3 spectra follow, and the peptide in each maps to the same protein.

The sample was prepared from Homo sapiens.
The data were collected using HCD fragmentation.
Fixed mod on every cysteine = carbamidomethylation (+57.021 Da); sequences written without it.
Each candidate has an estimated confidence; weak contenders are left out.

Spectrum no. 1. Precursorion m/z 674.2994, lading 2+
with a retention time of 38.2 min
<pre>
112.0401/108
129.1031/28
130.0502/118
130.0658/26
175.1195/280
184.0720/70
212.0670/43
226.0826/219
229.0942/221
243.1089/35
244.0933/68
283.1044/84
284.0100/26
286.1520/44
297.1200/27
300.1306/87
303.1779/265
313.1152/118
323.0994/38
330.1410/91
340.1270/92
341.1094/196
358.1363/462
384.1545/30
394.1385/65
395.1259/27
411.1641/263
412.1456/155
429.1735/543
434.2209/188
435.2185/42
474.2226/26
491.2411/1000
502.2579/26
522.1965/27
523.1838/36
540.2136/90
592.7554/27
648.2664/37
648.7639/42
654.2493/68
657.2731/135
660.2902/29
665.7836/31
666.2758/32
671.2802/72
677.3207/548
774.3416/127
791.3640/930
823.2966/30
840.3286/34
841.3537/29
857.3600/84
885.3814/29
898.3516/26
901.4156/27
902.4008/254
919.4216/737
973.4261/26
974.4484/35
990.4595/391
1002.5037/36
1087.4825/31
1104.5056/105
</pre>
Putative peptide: [Acetyl]-SNNAQNWGMQR
Estimated confidence: 99%
Lower-ranked matches: n/a
Peak annotations: 130.0502 (b1); 175.1195 (y1); 226.0826 (b2-18); 229.0942 (NN internal); 243.1089 (QN internal); 244.0933 (b2); 286.1520 (y2-17); 300.1306 (NNA internal); 303.1779 (y2); 330.1410 (a3); 340.1270 (b3-18); 341.1094 (b3-17); 358.1363 (b3); 411.1641 (b4-18); 412.1456 (b4-17); 429.1735 (b4); 434.2209 (y3); 491.2411 (y4); 654.2493 (b6-17); 660.2902 (y5-17); 665.7836 (precursor-17^2); 671.2802 (b6); 677.3207 (y5); 774.3416 (y6-17); 791.3640 (y6); 840.3286 (b7-17); 857.3600 (b7); 902.4008 (y7-17); 919.4216 (y7); 973.4261 (y8-17); 990.4595 (y8); 1087.4825 (y9-17); 1104.5056 (y9)

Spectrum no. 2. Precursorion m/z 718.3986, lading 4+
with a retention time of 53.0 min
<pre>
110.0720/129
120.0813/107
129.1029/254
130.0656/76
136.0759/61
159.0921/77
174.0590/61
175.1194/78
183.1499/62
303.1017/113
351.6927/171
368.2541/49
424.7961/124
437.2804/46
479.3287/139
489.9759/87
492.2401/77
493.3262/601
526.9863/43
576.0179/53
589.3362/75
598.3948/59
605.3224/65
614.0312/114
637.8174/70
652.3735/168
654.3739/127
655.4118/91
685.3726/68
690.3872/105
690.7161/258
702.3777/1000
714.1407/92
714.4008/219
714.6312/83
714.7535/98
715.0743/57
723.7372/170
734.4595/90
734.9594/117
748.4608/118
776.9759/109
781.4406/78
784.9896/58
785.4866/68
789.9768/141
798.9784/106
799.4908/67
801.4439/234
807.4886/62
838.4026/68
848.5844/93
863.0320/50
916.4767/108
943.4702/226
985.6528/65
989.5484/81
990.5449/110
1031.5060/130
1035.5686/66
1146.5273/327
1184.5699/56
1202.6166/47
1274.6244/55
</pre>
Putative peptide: RRPVLLLHPLGGWTKDDDVPLMWR
Estimated confidence: 99%
Lower-ranked matches: n/a
Peak annotations: 110.0720 (imm. H); 159.0921 (imm. W); 175.1194 (y1); 351.6927 (y5^2); 368.2541 (b6^2); 424.7961 (b7^2); 437.2804 (b12^3); 492.2401 (y3); 493.3262 (b8^2); 598.3948 (b10^2); 605.3224 (y4); 614.0312 (b16^3); 637.8174 (y10^2); 652.3735 (b17^3); 655.4118 (b12^2); 690.7161 (b18^3); 702.3777 (y5); 714.1407 (precursor-17^4); 723.7372 (b19^3); 748.4608 (b13^2); 789.9768 (b14-18^2); 798.9784 (b14^2); 801.4439 (y6); 838.4026 (y14^2); 848.5844 (b7); 863.0320 (b15^2); 916.4767 (y7); 943.4702 (y16^2); 985.6528 (b8); 1031.5060 (y8); 1035.5686 (b18^2); 1146.5273 (y9); 1274.6244 (y10)

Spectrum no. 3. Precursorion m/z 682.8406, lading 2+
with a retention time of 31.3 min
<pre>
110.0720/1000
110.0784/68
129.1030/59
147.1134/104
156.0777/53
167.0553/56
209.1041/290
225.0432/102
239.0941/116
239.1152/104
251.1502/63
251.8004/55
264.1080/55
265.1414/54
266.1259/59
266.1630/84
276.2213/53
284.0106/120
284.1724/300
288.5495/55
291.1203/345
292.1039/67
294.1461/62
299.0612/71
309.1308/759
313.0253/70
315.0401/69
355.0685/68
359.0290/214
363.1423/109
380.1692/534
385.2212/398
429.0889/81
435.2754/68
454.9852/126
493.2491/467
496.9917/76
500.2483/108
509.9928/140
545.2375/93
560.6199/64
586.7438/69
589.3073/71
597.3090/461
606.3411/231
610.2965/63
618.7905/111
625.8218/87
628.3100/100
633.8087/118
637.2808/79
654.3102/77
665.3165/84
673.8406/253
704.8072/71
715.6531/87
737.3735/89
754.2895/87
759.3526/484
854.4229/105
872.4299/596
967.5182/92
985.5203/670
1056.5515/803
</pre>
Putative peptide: NGHALLMQDTHK
Estimated confidence: 99%
Lower-ranked matches: n/a
Peak annotations: 110.0720 (imm. H); 129.1030 (y1-18); 147.1134 (y1); 209.1041 (HA internal); 239.1152 (TH internal); 266.1259 (GHA internal); 266.1630 (y2-18); 284.1724 (y2); 291.1203 (b3-18); 292.1039 (b3-17); 309.1308 (b3); 363.1423 (b4-17); 380.1692 (b4); 385.2212 (y3); 435.2754 (HALL internal); 493.2491 (b5); 500.2483 (y4); 589.3073 (b6-17); 597.3090 (y10^2); 606.3411 (b6); 610.2965 (y5-18); 625.8218 (y11^2); 628.3100 (y5); 673.8406 (precursor-18^2); 737.3735 (b7); 759.3526 (y6); 854.4229 (y7-18); 872.4299 (y7); 967.5182 (y8-18); 985.5203 (y8); 1056.5515 (y9)

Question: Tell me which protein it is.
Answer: Bifunctional 3'-phosphoadenosine 5'-phosphosulfate synthase 1 (PAPSS1, O43252).

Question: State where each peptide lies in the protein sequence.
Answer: SNNAQNWGMQR (14-24), NGHALLMQDTHK (426-437), RRPVLLLHPLGGWTKDDDVPLMWR (445-468).

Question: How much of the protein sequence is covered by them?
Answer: That is 47 of 624 residues, so 8%.